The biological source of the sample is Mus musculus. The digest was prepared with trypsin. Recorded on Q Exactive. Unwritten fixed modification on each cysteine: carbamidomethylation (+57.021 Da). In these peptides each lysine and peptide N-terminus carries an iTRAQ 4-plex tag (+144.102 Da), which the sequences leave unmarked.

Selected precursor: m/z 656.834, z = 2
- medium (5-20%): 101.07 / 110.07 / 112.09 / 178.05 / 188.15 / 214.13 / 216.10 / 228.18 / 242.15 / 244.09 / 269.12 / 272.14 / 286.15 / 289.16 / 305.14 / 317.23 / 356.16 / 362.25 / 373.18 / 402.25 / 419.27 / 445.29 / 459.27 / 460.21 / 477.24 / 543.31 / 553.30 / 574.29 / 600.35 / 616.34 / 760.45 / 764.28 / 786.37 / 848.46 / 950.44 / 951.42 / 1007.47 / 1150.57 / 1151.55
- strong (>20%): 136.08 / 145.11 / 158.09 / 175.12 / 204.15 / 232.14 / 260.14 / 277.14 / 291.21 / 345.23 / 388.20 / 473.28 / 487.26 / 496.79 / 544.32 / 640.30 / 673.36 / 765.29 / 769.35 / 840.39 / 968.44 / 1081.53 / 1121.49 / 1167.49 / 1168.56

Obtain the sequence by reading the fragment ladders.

A precursor at m/z 656.834 with charge 2+ means a neutral mass of 1311.653 Da.

y ladder (C-terminus first), start = water + proton (19.018):
y1 175.12: +156.10 = R
y 477.24: +302.12 = a stretch that the mass alone does not identify
y 640.30: +163.06 = Y
y 769.35: +129.05 = E
y 840.39: +71.04 = A
y 968.44: +128.05 = Q
y 1081.53: +113.09 = L/I
End of the y ladder to MH+: 231.13 = S with the terminal +144.10

From the N-terminus, the b series, with one proton (1.007) as its origin:
b1 232.14: +231.13 = S with the terminal +144.10
b2 345.23: +113.09 = L/I
b3 473.28: +128.05 = Q
b4 544.32: +71.04 = A
b5 673.36: +129.04 = E

That gives SLQAEY<302.12>R; these steps do not settle the rest. Each L may be isoleucine.

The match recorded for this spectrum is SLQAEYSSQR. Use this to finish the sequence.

SSQ accounts for the 302.12 gap (calc. 302.123).
Calculated mass 1311.654 Da; observed 1311.653 Da.

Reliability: confident, 99%
Explained peaks:
| m/z | ion |
|---|---|
| 101.07 | imm. Q |
| 112.09 | imm. R-NH3 |
| 136.08 | imm. Y |
| 145.11 | intact tag |
| 158.09 | y1-NH3 |
| 175.12 | y1 |
| 204.15 | a1 |
| 216.10 | int(SQ) |
| 232.14 | b1 |
| 242.15 | int(LQ) |
| 286.15 | y2-NH3 |
| 317.23 | a2 |
| 345.23 | b2 |
| 373.18 | y3-NH3 |
| 445.29 | a3 |
| 460.21 | y4-NH3 |
| 473.28 | b3 |
| 477.24 | y4 |
| 544.32 | b4 |
| 640.30 | y5 |
| 673.36 | b5 |
| 769.35 | y6 |
| 840.39 | y7 |
| 950.44 | y8-H2O |
| 951.42 | y8-NH3 |
| 968.44 | y8 |
| 1081.53 | y9 |